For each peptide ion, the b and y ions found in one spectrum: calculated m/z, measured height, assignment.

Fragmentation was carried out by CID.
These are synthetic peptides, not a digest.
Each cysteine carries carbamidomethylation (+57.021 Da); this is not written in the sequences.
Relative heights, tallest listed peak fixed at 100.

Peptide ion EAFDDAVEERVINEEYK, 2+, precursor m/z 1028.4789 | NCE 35
310.176 4 y2
439.219 9 y3
463.182 2 b4
525.783 5 y8^2
568.261 7 y4
578.209 7 b5
581.754 4 b10^2
590.304 5 y9^2
631.288 7 b11^2
649.246 4 b6
682.304 9 y5
687.830 4 b12^2
704.359 5 y11^2
739.878 98 y12^2
744.852 4 b13^2
748.315 5 b7
795.388 13 y6
797.391 100 y13^2
809.373 5 b14^2
854.905 20 y14^2
873.894 5 b15^2
877.357 4 b8
894.457 4 y7
928.439 29 y15^2
1006.400 18 b9
1050.558 9 y8
1162.501 9 b10
1179.600 15 y9
1261.570 11 b11
1308.643 13 y10
1374.654 15 b12
1407.711 2 y11
1478.749 11 y12
1488.697 2 b13
1593.776 2 y13
1617.739 4 b14
1708.802 2 y14
1746.782 13 b15
1909.845 2 b16

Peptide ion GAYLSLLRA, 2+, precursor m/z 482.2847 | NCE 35
246.156 7 y2
292.129 4 b3
359.240 11 y3
405.213 10 b4
418.255 10 y7^2
437.761 100 b8^2
472.324 8 y4
492.245 3 b5
559.356 15 y5
605.329 6 b6
672.440 4 y6
718.413 6 b7
835.504 1 y7
874.515 2 b8

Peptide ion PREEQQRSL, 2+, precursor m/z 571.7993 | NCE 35
219.134 10 y2
254.161 25 b2
375.235 15 y3
383.204 25 b3
384.685 10 b6^2
445.222 10 y7^2
462.736 100 b7^2
503.294 20 y4
506.252 75 b8^2
512.246 75 b4
523.273 30 y8^2
631.352 65 y5
640.305 25 b5
760.395 30 y6
768.363 30 b6
889.437 60 y7